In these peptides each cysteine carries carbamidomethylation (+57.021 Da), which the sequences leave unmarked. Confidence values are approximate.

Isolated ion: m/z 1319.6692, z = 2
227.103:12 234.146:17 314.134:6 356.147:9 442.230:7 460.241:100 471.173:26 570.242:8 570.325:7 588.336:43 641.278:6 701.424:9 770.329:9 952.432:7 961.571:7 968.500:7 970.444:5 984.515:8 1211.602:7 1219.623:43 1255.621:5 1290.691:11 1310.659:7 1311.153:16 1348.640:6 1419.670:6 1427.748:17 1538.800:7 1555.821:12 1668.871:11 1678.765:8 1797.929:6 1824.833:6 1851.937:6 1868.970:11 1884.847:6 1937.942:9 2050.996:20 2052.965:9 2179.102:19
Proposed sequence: SLPEEDVAEIQHAEEFLIKPESK (almost certain, 99%)
Theoretical neutral mass: 2637.3174 Da
Explained intensity: 92%
Protein: H/ACA ribonucleoprotein complex subunit DKC1 (DKC1, O60832)
Protein positions: 21-43
Organism: Homo sapiens
Precursor neutral mass: 2637.324 Da
Labelled peaks:
227.103 12 int. PE
234.146 17 y2
314.134 6 int. PES
356.147 9 int. PEE
442.230 7 y4-H2O
460.241 100 y4
471.173 26 int. PEED
570.242 8 int. PEEDV
570.325 7 y5-H2O
588.336 43 y5
641.278 6 int. PEEDVA
701.424 9 y6
770.329 9 ?
952.432 7 b9-H2O
961.571 7 y8
968.500 7 ?
970.444 5 b9
984.515 8 y17²⁺
1211.602 7 b11
1219.623 43 y21²⁺
1255.621 5 ?
1290.691 11 y11
1310.659 7 p-H2O²⁺
1311.153 16 p-NH3²⁺
1348.640 6 b12
1419.670 6 b13
1427.748 17 y12
1538.800 7 y13-NH3
1555.821 12 y13
1668.871 11 y14
1678.765 8 ?
1797.929 6 y15
1824.833 6 b16
1851.937 6 y16-NH3
1868.970 11 y16
1884.847 6 ?
1937.942 9 b17
2050.996 20 b18
2052.965 9 ?
2179.102 19 b19

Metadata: Species: Homo sapiens. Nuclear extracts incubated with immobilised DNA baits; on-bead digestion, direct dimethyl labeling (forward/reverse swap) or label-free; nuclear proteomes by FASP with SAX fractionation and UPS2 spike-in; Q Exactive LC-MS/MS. Sample conditions: treatment: SP1 motif DNA; method: label-free; digestion: trypsin and LysC. Digestion was done with trypsin. Dissociation method: HCD.